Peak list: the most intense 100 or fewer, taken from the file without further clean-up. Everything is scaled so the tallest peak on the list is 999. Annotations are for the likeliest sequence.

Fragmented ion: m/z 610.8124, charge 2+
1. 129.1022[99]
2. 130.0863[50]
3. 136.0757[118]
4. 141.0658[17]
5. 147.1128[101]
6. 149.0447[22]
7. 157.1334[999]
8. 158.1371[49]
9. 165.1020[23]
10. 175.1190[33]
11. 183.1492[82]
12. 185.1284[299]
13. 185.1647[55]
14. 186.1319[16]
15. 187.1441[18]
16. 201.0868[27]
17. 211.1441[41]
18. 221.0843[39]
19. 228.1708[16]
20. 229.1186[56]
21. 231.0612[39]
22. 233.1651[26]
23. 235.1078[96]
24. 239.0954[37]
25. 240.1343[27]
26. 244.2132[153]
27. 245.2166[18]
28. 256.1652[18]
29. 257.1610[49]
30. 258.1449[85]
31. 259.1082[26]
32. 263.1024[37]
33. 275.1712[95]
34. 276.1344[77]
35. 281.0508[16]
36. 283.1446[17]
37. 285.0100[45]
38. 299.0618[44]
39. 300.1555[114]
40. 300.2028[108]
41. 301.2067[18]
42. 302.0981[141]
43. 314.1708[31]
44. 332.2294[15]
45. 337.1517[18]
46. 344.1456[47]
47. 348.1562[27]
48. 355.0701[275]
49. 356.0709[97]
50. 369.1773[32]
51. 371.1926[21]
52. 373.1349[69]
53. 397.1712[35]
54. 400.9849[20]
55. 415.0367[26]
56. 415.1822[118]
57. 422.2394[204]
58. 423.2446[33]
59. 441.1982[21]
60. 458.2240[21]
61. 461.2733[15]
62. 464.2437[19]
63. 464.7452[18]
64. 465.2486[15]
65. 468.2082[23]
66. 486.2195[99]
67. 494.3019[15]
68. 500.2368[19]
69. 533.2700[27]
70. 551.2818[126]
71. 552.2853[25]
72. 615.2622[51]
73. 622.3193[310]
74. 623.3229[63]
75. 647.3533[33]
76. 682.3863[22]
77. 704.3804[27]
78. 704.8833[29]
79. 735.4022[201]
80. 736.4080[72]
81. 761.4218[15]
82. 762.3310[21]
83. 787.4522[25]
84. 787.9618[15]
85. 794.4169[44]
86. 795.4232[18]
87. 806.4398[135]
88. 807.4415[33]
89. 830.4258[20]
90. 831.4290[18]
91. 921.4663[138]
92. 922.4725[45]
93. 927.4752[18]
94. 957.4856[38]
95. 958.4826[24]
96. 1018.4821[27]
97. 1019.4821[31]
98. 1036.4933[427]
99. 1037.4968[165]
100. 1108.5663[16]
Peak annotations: 147.1128 = y1 +K | 275.1712 = y2 +Q | 422.2394 = y3 +F | 551.2818 = y4 +E | 622.3193 = y5 +A | 735.4022 = y6 +L | 806.4398 = y7 +A | 921.4663 = y8 +D | 1036.4933 = y9 +D | 185.1284 = b2 +AL | 300.1555 = b3 +D | 415.1822 = b4 +D | 486.2195 = b5 +A | 129.1022 = y1-H2O | 130.0863 = y1-NH3 | 257.1610 = y2-H2O | 258.1449 = y2-NH3 | 533.2700 = y4-H2O | 1018.4821 = y9-H2O | 397.1712 = b4-H2O | 468.2082 = b5-H2O | 157.1334 = a2 | 458.2240 = a5 | 201.0868 = int(AE) | 229.1186 = int(LD) | 231.0612 = int(DD) | 256.1652 = int(ALA) | 276.1344 = int(FQ) | 302.0981 = int(DDA) | 314.1708 = int(LAE) | 344.1456 = int(LDD) | 348.1562 = int(AEF) | 371.1926 = int(DALA) | 158.1371 = a2+i | 186.1319 = b2+i | 423.2446 = y3+i | 552.2853 = y4+i | 623.3229 = y5+i | 736.4080 = y6+i | 807.4415 = y7+i | 922.4725 = y8+i | 1019.4821 = y9-H2O+i | 1037.4968 = y9+i
Hits:
#1 ALDDALAEFQK | high
Error: +1.5 ppm; Share of listed intensity explained: 68%; Bond coverage: 9 of 10; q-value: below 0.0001; Protein match: Calcium-regulated actin-bundling protein C-terminal domain-containing protein (EHI_103860, C4LVM8); Protein positions: 124-134; Species: Entamoeba histolytica; Residues whose order the peaks leave open: A1-L2

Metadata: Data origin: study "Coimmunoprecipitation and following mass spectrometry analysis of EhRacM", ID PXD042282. Organism(s): Entamoeba histolytica HM-1:IMSS. DSP crosslinking, anti-HA agarose immunoprecipitation, HA-peptide elution; SP3 cleanup, reduction/alkylation, on-bead trypsin digestion; nanoLC C18 reverse-phase, Orbitrap Fusion Lumos DDA with HCD; Mascot/Scaffold search. Proteins were subjected to digestion with trypsin. Spectrometer: Orbitrap Fusion Lumos.